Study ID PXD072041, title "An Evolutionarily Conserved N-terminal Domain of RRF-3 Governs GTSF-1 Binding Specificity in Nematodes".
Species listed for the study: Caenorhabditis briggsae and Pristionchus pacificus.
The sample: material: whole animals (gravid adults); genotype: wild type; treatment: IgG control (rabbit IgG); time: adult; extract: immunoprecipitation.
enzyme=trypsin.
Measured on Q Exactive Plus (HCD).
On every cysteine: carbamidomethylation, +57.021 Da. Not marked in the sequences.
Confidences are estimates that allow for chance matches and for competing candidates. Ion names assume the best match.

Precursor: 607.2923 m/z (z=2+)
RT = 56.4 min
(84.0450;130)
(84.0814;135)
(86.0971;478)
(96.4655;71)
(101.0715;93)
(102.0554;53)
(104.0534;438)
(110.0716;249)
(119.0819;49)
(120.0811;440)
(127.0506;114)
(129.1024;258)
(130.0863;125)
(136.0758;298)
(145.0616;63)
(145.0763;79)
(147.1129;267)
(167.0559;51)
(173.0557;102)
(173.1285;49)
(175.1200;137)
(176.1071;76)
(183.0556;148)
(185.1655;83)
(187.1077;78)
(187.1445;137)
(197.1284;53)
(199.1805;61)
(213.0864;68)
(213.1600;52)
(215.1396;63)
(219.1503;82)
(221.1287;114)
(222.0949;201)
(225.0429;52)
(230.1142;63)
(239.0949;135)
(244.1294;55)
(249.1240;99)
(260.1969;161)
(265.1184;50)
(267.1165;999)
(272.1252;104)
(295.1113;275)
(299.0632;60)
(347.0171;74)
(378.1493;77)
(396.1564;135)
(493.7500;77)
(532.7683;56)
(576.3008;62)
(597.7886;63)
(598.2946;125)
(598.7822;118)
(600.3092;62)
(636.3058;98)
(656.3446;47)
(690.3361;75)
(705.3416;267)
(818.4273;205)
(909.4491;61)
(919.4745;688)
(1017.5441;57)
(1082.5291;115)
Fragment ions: 84.0450 [E-H2O immonium], 84.0814 [K-NH3 immonium], 86.0971 [L/I immonium], 102.0554 [E immonium], 104.0534 [M immonium], 129.1024 [y1-H2O+], 130.0863 [y1-NH3+], 136.0758 [Y immonium], 147.1129 [y1+], 187.1445 [int TI-CO], 197.1284 [int TI-H2O], 215.1396 [int TI], 260.1969 [y2+], 265.1184 [int YT], 267.1165 [a2+], 295.1113 [b2+], 378.1493 [b3-H2O+], 396.1564 [b3+], 532.7683 [y9-H2O++], 576.3008 [y5+], 598.7822 [p-NH3++], 705.3416 [y6+], 818.4273 [y7+], 919.4745 [y8+], 1082.5291 [y9+]
Suggested sequence: MYTIENSDIK (confidence 99%)
Modified residues: none | Formula: C52H84N12O19S | Intensity explained: 60% | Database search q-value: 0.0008 | Protein match: C-type lectin (WBGene00305223, A0A8R1Z6E8) | Measured neutral mass: 1212.570 Da